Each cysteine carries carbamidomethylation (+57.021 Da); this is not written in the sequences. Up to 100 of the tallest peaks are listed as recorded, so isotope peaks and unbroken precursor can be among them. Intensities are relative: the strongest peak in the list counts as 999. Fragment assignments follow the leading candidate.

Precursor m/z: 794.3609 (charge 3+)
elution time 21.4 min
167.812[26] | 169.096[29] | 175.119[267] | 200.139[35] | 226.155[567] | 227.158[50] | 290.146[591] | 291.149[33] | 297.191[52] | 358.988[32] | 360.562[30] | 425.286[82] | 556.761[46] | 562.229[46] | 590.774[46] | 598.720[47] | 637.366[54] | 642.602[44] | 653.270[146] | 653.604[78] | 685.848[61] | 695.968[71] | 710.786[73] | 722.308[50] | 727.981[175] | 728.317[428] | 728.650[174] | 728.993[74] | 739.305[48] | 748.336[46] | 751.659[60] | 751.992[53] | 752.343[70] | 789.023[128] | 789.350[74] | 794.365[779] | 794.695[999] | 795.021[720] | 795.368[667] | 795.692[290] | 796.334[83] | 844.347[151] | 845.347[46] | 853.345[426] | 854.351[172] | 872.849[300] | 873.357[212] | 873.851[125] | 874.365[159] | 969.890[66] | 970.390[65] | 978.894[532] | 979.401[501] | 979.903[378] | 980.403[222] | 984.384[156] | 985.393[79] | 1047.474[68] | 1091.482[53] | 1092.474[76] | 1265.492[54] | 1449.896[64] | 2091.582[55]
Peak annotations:
y1	175.119
y2	290.146
y6	739.305
y8	853.345
y9	984.384
y12	1265.492
y18(2+)	844.347
y19(2+)	872.849
y21(2+)	978.894
y23(2+)	1091.482
y23(3+)	727.981
y24(3+)	751.659
b2	200.139
b3	297.191
b4	425.286
b6	637.366
y21-H2O(2+)	969.890
precursor(3+)	794.365
int. AP	169.096
int. PK	226.155
int. PK 13C	227.158
y2 13C	291.149
y23(3+) 13C	728.317
y23(3+) 13C2	728.650
y24(3+) 13C	751.992
precursor(3+) 13C	794.695
y8 13C	854.351
y19(2+) 13C	873.357
y21-H2O(2+) 13C	970.390
y21(2+) 13C	979.401
y21(2+) 13C2	979.903
y21(2+) 13C3	980.403
y9 13C	985.393
Proposed peptide: KAPKPDGPGGGPGGSHMGGNYGDDR
Confidence: 0.99
Modified residues: none | Theoretical neutral mass: 2380.0615 Da | Precursor error: -0.2 ppm | Intensity explained: 69% | Protein: RNA-binding protein FUS (FUS, P35637) | Protein positions: 448-472 | Neutral mass: 2380.061 Da

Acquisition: The biological source of the sample is Homo sapiens. Peptide fragmentation: HCD.